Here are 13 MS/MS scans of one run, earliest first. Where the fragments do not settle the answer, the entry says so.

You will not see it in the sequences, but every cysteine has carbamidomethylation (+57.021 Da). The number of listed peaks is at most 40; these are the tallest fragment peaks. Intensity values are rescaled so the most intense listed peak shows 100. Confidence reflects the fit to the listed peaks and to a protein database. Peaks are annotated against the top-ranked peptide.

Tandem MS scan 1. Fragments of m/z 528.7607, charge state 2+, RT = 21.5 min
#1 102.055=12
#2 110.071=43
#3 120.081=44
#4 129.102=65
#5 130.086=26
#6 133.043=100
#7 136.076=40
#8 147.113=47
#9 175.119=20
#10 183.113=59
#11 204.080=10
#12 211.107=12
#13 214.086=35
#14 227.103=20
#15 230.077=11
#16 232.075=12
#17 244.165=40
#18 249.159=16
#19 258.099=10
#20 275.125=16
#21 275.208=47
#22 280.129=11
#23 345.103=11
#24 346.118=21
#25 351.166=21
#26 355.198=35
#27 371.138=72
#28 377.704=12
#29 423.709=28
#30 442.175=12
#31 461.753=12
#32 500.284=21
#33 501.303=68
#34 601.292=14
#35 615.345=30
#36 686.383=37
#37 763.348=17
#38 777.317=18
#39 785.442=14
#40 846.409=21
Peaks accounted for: [(147.113, "y_1 +K"), (275.208, "y_2 +K"), (501.303, "y_4 +PE"), (615.345, "y_5 +N"), (686.383, "y_6 +A"), (846.409, "y_7 +C"), (423.709, "y_7++"), (211.107, "b_2 +[-17.0265]-QV"), (371.138, "b_3 +C"), (442.175, "b_4 +A"), (129.102, "y_1-H2O"), (130.086, "y_1-NH3"), (183.113, "a_2"), (346.118, "int. CAN"), (355.198, "int. PEK"), (102.055, "imm. E"), (133.043, "imm. C(cam)")]
Proposed peptides:
1. [-17.0265]-QVCANPEKK (prob. 99%)
PTMs: cyclisation to pyroglutamate on the N-terminus | Share of listed intensity explained: 60% | Protein: C-C motif chemokine 5 (CCL5, P13501) | Stretches of unproven order: Q1-V2, P6-E7

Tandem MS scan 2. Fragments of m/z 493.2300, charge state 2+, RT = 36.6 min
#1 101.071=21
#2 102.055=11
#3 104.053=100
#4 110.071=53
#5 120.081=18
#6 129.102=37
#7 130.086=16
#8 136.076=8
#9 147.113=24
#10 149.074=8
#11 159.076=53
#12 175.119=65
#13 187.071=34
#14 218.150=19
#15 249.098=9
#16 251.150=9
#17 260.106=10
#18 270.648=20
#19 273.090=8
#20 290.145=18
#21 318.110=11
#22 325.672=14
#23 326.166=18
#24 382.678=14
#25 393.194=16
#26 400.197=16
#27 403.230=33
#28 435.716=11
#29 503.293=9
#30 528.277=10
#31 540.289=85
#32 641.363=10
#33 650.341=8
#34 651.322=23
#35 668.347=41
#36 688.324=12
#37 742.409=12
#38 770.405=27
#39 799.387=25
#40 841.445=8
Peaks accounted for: [(175.119, "y_1 +R"), (290.145, "y_2 +D"), (403.230, "y_3 +L"), (540.289, "y_4 +H"), (270.648, "y_4++"), (668.347, "y_5 +Q"), (799.387, "y_6 +M"), (400.197, "y_6++"), (435.716, "y_7++ +A"), (187.071, "b_2 +DA"), (318.110, "b_3 +M"), (650.341, "y_5-H2O"), (651.322, "y_5-NH3"), (325.672, "y_5-H2O++"), (326.166, "y_5-NH3++"), (159.076, "a_2"), (251.150, "int. HL"), (260.106, "int. MQ"), (101.071, "imm. Q"), (104.053, "imm. M"), (110.071, "imm. H")]
Proposed peptides:
1. DAMQHLDR (prob. 99%)
PTMs: none | Share of listed intensity explained: 71% | Protein: Fractalkine (CX3CL1, P78423) | Stretches of unproven order: none

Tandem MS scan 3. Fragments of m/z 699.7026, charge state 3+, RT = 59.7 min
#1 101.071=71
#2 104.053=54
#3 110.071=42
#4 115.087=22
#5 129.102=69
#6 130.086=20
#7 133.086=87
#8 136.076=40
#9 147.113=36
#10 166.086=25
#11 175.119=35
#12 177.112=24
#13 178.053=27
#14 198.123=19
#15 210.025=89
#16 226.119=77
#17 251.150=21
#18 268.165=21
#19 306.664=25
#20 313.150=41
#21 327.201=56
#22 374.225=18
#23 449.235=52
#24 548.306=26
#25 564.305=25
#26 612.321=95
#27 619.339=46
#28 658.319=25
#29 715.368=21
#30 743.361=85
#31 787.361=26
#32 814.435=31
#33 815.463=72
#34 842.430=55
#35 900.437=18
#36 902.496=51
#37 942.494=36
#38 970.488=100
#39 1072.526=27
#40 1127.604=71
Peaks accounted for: [(147.113, "y_1 +K"), (449.235, "y_4 +SQS"), (548.306, "y_5 +V"), (619.339, "y_6 +A"), (815.463, "y_8 +PV"), (902.496, "y_9 +S"), (1127.604, "y_11 +PQ"), (564.305, "y_11++"), (612.321, "b_5"), (306.664, "b_5++"), (743.361, "b_6 +M"), (842.430, "b_7 +V"), (970.488, "b_8 +Q"), (129.102, "y_1-H2O"), (130.086, "y_1-NH3"), (715.368, "a_6"), (814.435, "a_7"), (942.494, "a_8"), (198.123, "int. QP-CO"), (226.119, "int. QP"), (268.165, "int. PVA"), (313.150, "int. PQS"), (101.071, "imm. Q"), (104.053, "imm. M")]
Proposed peptides:
1. RQAQQMVQPQSPVAVSQSK (prob. 99%)
PTMs: none | Share of listed intensity explained: 67% | Protein: Fibronectin (FN1, P02751) | Stretches of unproven order: R1-Q5, P9-Q10, P12-V13, S16-S18

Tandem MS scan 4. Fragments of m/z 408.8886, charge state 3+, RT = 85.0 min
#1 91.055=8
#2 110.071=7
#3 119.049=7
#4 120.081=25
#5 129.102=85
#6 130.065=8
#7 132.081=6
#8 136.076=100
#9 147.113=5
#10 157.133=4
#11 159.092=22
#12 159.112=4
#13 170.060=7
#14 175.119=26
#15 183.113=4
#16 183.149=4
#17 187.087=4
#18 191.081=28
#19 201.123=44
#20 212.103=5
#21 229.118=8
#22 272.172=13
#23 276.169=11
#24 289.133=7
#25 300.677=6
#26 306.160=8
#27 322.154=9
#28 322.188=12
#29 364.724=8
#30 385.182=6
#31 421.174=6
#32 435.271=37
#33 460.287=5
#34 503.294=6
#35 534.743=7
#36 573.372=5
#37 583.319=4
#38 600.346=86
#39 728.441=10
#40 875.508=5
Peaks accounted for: [(175.119, "y_1 +R"), (276.169, "y_2 +T"), (503.294, "y_4 +NI"), (600.346, "y_5 +P"), (300.677, "y_5++"), (728.441, "y_6 +K"), (364.724, "y_6++"), (875.508, "y_7 +F"), (583.319, "y_5-NH3"), (322.154, "a_2"), (212.103, "int. PN"), (120.081, "imm. F"), (136.076, "imm. Y"), (159.092, "imm. W")]
Proposed peptides:
1. YWFKPNITR (prob. 98%)
PTMs: none | Share of listed intensity explained: 49% | Protein: Tensin-4 (TNS4, Q8IZW8) | Stretches of unproven order: Y1-W2, N6-I7

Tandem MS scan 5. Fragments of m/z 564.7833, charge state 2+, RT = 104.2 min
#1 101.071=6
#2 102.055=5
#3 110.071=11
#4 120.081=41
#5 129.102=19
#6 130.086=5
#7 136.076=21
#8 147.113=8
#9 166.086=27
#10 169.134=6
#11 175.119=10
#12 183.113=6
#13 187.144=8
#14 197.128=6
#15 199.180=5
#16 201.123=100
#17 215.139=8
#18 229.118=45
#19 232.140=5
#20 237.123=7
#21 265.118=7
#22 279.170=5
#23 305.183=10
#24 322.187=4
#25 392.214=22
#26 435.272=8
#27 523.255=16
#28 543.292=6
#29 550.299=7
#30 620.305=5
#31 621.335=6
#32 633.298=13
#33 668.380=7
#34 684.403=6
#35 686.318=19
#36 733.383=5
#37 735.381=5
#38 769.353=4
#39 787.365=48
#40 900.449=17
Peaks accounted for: [(147.113, "y_1 +K"), (305.183, "y_3 +GT"), (392.214, "y_4 +S"), (523.255, "y_5 +M"), (686.318, "y_6 +Y"), (787.365, "y_7 +T"), (900.449, "y_8 +I"), (229.118, "b_2 +DL"), (129.102, "y_1-H2O"), (130.086, "y_1-NH3"), (769.353, "y_7-H2O"), (201.123, "a_2"), (187.144, "int. IT-CO"), (197.128, "int. IT-H2O"), (215.139, "int. IT"), (237.123, "int. TY-CO"), (265.118, "int. TY"), (136.076, "imm. Y")]
Proposed peptides:
1. DLITYMSGTK (prob. 99%)
PTMs: none | Share of listed intensity explained: 65% | Protein: Thymic stromal lymphopoietin (TSLP, Q969D9) | Stretches of unproven order: D1-L2, G8-T9

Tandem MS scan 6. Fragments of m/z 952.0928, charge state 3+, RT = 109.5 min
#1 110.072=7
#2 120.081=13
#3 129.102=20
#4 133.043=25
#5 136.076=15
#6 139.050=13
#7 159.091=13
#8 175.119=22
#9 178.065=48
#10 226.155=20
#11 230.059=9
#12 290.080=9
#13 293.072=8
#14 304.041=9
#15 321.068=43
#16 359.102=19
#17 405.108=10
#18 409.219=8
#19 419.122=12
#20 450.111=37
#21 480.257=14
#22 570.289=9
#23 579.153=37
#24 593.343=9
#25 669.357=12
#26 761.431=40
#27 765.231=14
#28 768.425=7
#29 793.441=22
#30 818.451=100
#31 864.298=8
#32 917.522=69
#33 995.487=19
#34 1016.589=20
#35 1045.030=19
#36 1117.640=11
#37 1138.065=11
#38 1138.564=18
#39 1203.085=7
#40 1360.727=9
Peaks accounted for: [(175.119, "y_1 +R"), (409.219, "y_3 +AY"), (480.257, "y_4 +A"), (593.343, "y_5 +L"), (761.431, "y_7 +PA"), (818.451, "y_8 +G"), (917.522, "y_9 +V"), (1016.589, "y_10 +V"), (1117.640, "y_11 +T"), (1360.727, "y_13 +DQ"), (793.441, "y_15++ +PK"), (995.487, "y_18++ +CDE"), (1045.030, "y_19++ +V"), (1138.065, "y_20++ +W"), (321.068, "b_2 +CC"), (450.111, "b_3 +E"), (579.153, "b_4 +E"), (765.231, "b_5 +W"), (864.298, "b_6 +V"), (133.043, "a_1"), (293.072, "a_2"), (226.155, "int. PK"), (290.080, "int. CE"), (405.108, "int. CDE"), (419.122, "int. CEE"), (570.289, "int. PKDQT"), (669.357, "int. PKDQTV"), (136.076, "imm. Y"), (159.091, "imm. W"), (1138.564, "y_20++ iso1")]
Proposed peptides:
1. CCEEWVCDEPKDQTVVGPALAAYR at M+1 (prob. 90%)
PTMs: only the fixed ones | Share of listed intensity explained: 81% | Protein: CCN family member 2 (CCN2, P29279) | Stretches of unproven order: C7-E9, P10-K11, D12-Q13, P18-A19, A22-Y23

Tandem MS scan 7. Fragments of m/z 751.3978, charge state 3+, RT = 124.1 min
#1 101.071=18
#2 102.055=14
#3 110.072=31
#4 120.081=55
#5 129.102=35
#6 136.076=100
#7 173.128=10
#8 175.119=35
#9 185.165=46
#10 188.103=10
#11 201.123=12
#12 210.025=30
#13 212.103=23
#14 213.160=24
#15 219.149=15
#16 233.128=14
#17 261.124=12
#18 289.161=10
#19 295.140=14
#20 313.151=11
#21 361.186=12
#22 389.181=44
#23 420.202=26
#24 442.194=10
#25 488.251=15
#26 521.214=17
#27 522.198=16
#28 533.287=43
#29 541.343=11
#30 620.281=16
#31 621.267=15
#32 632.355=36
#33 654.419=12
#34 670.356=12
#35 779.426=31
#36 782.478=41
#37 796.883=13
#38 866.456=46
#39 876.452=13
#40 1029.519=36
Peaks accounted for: [(175.119, "y_1 +R"), (289.161, "y_2 +N"), (420.202, "y_3 +M"), (533.287, "y_4 +L"), (632.355, "y_5 +V"), (779.426, "y_6 +F"), (866.456, "y_7 +S"), (1029.519, "y_8 +Y"), (654.419, "b_6"), (782.478, "b_7 +Q"), (185.165, "int. VL-CO"), (212.103, "int. PN"), (213.160, "int. VL"), (295.140, "int. PNT-H2O"), (313.151, "int. PNT"), (442.194, "int. PNTE"), (101.071, "imm. Q"), (102.055, "imm. E"), (120.081, "imm. F"), (136.076, "imm. Y")]
Proposed peptides:
1. KLIADLQPNTEYSFVLMNR (prob. 99%)
PTMs: none | Share of listed intensity explained: 64% | Protein: Receptor-type tyrosine-protein phosphatase F (PTPRF, P10586) | Stretches of unproven order: K1-L6, P8-E11

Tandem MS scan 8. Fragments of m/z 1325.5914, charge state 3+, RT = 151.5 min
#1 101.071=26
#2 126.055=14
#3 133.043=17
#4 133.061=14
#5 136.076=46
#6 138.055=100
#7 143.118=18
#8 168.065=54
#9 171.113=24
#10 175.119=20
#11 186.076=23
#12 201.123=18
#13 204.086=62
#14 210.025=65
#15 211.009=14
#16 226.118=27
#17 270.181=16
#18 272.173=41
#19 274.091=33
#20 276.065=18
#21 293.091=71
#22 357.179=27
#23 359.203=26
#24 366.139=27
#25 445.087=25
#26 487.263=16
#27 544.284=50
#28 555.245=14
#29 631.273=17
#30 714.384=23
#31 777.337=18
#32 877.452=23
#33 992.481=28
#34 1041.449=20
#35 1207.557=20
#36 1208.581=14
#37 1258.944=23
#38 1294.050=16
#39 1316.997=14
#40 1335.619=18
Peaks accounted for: [(175.119, "y_1 +R"), (272.173, "y_2 +P"), (359.203, "y_3 +S"), (487.263, "y_5 +GA"), (544.284, "y_6 +G"), (714.384, "y_8 +GL"), (877.452, "y_9 +Y"), (992.481, "y_10 +D"), (1207.557, "y_12 +SQ"), (1335.619, "y_14 +GA"), (357.179, "b_3 +DLQ"), (777.337, "b_7"), (555.245, "b_5-H2O"), (201.123, "a_2"), (101.071, "imm. Q"), (133.043, "imm. C(cam)"), (136.076, "imm. Y")]
Proposed peptides:
1. DLQSEFGITGDPQPSSFSPSSWCQGASQDYGLGGASPR at M+1 (prob. 75%)
2. DLQSEFGITGDPQPSSFSPSSWCQ[+0.9840]GASQDYGLGGASPR (prob. 15%)
The 1 Da shift has two readings: isotope or deamidation.
Protein: 182 kDa tankyrase-1-binding protein (TNKS1BP1, Q9C0C2)

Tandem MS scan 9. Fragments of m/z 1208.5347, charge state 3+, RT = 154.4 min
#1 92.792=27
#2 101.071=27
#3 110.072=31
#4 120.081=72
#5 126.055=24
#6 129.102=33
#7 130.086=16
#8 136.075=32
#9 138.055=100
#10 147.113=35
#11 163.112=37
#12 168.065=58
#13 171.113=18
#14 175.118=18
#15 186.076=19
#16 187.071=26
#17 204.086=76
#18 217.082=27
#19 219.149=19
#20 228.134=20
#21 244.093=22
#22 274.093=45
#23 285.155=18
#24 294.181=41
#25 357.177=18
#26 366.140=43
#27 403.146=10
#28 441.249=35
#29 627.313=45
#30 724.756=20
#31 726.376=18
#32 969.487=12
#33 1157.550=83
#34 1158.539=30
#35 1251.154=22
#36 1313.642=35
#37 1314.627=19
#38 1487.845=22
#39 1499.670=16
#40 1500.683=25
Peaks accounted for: [(147.113, "y_1 +K"), (294.181, "y_2 +F"), (441.249, "y_3 +F"), (627.313, "y_5 +GE"), (726.376, "y_6 +V"), (1157.550, "y_10"), (1313.642, "y_12 +GV"), (217.082, "b_2 +TD"), (403.146, "b_4 +AD"), (129.102, "y_1-H2O"), (130.086, "y_1-NH3"), (228.134, "int. GLG"), (244.093, "int. GEG"), (285.155, "int. VQG"), (357.177, "int. GLGE"), (101.071, "imm. Q"), (120.081, "imm. F")]
Proposed peptides:
1. TDADSESDNSDNNTIFVQGLGEGVSTDQVGEFFK at M+1 (prob. 60%)
2. TDADSESDNSDNNTIFVQGLGEGVSTDQ[+0.9840]VGEFFK (prob. 5%)
3. TDADSESDNSDNN[+0.9840]TIFVQGLGEGVSTDQVGEFFK (prob. 5%)
4. TDADSESDNSDN[+0.9840]NTIFVQGLGEGVSTDQVGEFFK (prob. 5%)
5. none of these (prob. 25%)

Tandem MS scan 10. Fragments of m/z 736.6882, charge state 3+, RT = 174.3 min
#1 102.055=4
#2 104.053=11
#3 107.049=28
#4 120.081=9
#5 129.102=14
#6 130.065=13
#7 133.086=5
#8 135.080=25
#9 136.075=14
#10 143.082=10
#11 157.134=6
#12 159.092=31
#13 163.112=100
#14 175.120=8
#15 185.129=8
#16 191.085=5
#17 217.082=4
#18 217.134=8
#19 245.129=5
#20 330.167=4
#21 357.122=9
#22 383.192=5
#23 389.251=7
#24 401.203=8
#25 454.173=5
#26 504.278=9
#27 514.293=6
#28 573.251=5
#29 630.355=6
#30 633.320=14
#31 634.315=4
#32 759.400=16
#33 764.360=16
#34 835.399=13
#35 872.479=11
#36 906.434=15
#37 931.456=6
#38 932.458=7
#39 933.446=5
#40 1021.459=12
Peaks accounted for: [(175.120, "y_1 +R"), (389.251, "y_3 +LT"), (504.278, "y_4 +D"), (633.320, "y_5 +E"), (764.360, "y_6 +M"), (835.399, "y_7 +A"), (906.434, "y_8 +A"), (1021.459, "y_9 +D"), (185.129, "b_2 +LA"), (401.203, "b_4 +SE"), (383.192, "b_4-H2O"), (157.134, "a_2"), (330.167, "int. SEI"), (102.055, "imm. E"), (104.053, "imm. M"), (159.092, "imm. W")]
Proposed peptides:
1. LASEILMQNWDAAMEDLTR at M+1 (prob. 90%)
PTMs: none | Share of listed intensity explained: 35% | Protein: Eukaryotic translation initiation factor 3 subunit E (EIF3E, P60228) | Stretches of unproven order: L1-A2, S3-E4, I5-W10, L17-T18

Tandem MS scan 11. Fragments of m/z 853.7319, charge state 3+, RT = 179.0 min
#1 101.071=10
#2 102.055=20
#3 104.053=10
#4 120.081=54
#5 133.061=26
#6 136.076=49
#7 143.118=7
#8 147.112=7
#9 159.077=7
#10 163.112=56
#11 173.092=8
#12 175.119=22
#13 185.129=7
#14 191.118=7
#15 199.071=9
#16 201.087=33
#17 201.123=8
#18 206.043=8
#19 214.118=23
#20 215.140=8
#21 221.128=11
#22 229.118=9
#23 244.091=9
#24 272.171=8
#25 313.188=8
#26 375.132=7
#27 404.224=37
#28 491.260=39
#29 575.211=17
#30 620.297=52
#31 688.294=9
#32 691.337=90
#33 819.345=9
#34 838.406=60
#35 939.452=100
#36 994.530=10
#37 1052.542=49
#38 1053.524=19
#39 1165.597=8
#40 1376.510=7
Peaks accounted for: [(175.119, "y_1 +R"), (404.224, "y_4 +GTA"), (491.260, "y_5 +S"), (620.297, "y_6 +E"), (691.337, "y_7 +A"), (838.406, "y_8 +F"), (939.452, "y_9 +T"), (1052.542, "y_10 +I"), (201.087, "b_2 +AE"), (575.211, "b_5 +MNE"), (688.294, "b_6 +L"), (819.345, "b_7 +M"), (173.092, "a_2"), (159.077, "int. GT"), (215.140, "int. IT"), (244.091, "int. NE"), (375.132, "int. EMN"), (101.071, "imm. Q"), (102.055, "imm. E"), (104.053, "imm. M"), (120.081, "imm. F")]
Proposed peptides:
1. AEMNELMEQTSEIITFAESGTAR at M+1 (prob. 90%)
PTMs: none | Share of listed intensity explained: 69% | Protein: Inhibin beta A chain (INHBA, P08476) | Stretches of unproven order: A1-E2, M3-E5, E8-I13, G20-A22

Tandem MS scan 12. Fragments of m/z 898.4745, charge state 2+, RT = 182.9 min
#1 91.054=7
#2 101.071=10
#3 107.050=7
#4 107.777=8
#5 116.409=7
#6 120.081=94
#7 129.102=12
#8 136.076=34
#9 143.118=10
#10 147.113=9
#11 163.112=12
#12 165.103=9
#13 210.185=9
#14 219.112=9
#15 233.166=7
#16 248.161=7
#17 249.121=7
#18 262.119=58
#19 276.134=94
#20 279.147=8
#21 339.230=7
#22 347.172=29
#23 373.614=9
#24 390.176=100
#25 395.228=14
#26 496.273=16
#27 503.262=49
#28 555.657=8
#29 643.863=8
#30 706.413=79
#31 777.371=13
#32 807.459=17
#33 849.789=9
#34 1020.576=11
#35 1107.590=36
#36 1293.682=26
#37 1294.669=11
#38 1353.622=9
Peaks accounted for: [(147.113, "y_1 +K"), (248.161, "y_2 +T"), (395.228, "y_3 +F"), (496.273, "y_4 +T"), (706.413, "y_6 +PL"), (807.459, "y_7 +T"), (1020.576, "y_9 +NV"), (1107.590, "y_10 +S"), (1293.682, "y_11 +W"), (262.119, "b_2 +[+43.0058]-AF"), (390.176, "b_3 +Q"), (503.262, "b_4 +L"), (129.102, "y_1-H2O"), (249.121, "int. TF"), (276.134, "int. FQ"), (101.071, "imm. Q"), (120.081, "imm. F")]
Proposed peptides:
1. [+43.0058]-AFQLWSNVTPLTFTK (prob. 99%)
PTMs: carbamylation on the N-terminus | Share of listed intensity explained: 74% | Protein: Interstitial collagenase (MMP1, P03956) | Stretches of unproven order: A1-F2, N7-V8, P10-L11

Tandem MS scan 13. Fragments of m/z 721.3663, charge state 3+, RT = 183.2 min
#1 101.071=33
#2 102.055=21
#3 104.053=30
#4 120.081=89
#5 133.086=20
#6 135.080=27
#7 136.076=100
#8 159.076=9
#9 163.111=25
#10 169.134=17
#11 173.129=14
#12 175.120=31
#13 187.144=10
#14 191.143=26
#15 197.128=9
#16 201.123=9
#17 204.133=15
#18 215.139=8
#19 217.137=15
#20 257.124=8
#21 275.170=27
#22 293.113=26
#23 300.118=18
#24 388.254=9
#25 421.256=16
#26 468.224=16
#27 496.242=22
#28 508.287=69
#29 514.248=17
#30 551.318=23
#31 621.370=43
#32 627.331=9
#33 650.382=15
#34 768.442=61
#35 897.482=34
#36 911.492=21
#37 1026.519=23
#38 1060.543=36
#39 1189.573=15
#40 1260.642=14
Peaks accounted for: [(175.120, "y_1 +R"), (421.256, "y_3 +FV"), (508.287, "y_4 +S"), (621.370, "y_5 +L"), (768.442, "y_6 +F"), (897.482, "y_7 +E"), (1060.543, "y_8 +Y"), (1189.573, "y_9 +E"), (1260.642, "y_10 +A"), (300.118, "b_3-H2O"), (514.248, "b_5-H2O"), (627.331, "b_6-H2O"), (102.055, "a_1"), (173.129, "int. LS-CO"), (187.144, "int. TI-CO"), (197.128, "int. TI-H2O"), (201.123, "int. LS"), (215.139, "int. TI"), (257.124, "int. QQ"), (293.113, "int. EY"), (101.071, "imm. Q"), (120.081, "imm. F"), (136.076, "imm. Y")]
Proposed peptides:
1. ESTITLQQAEYEFLSFVR at M+1 (prob. 90%)
PTMs: none | Share of listed intensity explained: 67% | Protein: Oligoribonuclease, mitochondrial (REXO2, Q9Y3B8) | Stretches of unproven order: E1-Q8, F16-V17

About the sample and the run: Species sampled: Homo sapiens. For digestion, trypsin was used. Fragmentation by HCD.